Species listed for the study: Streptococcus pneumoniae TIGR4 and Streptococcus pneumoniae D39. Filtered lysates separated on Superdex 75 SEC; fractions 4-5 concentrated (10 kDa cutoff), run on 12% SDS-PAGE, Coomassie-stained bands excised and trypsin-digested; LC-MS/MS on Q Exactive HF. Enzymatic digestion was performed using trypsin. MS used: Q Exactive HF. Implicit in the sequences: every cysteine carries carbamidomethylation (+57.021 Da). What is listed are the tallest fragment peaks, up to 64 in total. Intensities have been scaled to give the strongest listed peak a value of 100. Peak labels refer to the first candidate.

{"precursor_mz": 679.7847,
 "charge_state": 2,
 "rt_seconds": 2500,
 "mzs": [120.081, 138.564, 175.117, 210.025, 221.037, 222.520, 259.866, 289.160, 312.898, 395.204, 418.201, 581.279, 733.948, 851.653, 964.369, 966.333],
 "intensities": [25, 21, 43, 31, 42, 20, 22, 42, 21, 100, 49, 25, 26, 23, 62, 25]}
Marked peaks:
| m/z | ion |
|---|---|
| 120.08 | imm(F) |
| 175.12 | y1 |
| 395.20 | y3 |
| 581.28 | y5 |
| 964.37 | b8 |
Best candidate: FRDDDEADYGR
Posterior probability: 0.90
PTMs: none; Formula: C56H79N17O23; Mass error: +1.0 ppm; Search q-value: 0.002; Protein match: Regulatory protein MsrR (psr, A0A0H2ZMX3)